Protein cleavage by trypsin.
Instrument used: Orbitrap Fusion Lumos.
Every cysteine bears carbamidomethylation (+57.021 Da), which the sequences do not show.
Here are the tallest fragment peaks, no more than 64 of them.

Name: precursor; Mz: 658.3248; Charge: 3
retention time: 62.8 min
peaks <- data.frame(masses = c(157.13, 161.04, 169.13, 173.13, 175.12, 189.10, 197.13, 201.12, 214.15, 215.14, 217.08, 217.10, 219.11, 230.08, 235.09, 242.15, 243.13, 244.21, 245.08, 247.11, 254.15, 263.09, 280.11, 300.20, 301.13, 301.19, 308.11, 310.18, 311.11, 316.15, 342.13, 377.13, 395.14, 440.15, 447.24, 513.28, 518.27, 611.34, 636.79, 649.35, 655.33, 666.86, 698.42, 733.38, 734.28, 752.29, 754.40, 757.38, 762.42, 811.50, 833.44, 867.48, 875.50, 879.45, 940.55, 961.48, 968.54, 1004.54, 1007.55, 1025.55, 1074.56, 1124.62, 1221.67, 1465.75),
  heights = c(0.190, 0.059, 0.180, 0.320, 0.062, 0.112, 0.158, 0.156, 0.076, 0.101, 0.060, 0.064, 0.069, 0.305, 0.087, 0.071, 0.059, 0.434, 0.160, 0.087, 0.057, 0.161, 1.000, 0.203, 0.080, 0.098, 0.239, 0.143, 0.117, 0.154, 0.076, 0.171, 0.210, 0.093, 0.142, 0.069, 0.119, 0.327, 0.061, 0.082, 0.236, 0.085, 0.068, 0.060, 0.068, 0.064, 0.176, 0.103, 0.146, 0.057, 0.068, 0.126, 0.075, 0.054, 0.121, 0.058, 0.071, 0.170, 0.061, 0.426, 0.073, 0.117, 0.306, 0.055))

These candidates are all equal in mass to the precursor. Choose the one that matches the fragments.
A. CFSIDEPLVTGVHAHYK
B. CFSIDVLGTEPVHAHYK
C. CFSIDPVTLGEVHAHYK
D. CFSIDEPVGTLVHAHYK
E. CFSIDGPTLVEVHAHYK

D, sequence CFSIDEPVGTLVHAHYK.

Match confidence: 99%
Identified fragments: [(310.18, "y2"), (447.24, "y3"), (518.27, "y4"), (655.33, "y5"), (754.40, "y6"), (867.48, "y7"), (968.54, "y8"), (1025.55, "y9"), (513.28, "y9 2+"), (1124.62, "y10"), (1221.67, "y11"), (611.34, "y11 2+"), (1465.75, "y13"), (733.38, "y13 2+"), (833.44, "y15 2+"), (308.11, "b2"), (395.14, "b3"), (752.29, "b6"), (1007.55, "y9-H2O"), (666.86, "y12-H2O 2+"), (377.13, "b3-H2O"), (734.28, "b6-H2O"), (280.11, "a2"), (169.13, "int PV-CO"), (173.13, "int SI-CO"), (197.13, "int PV"), (201.12, "int SI"), (215.14, "int TL"), (217.08, "int DE-CO"), (245.08, "int DE"), (254.15, "int PVG"), (301.13, "int HY"), (316.15, "int SID"), (342.13, "int DEP")]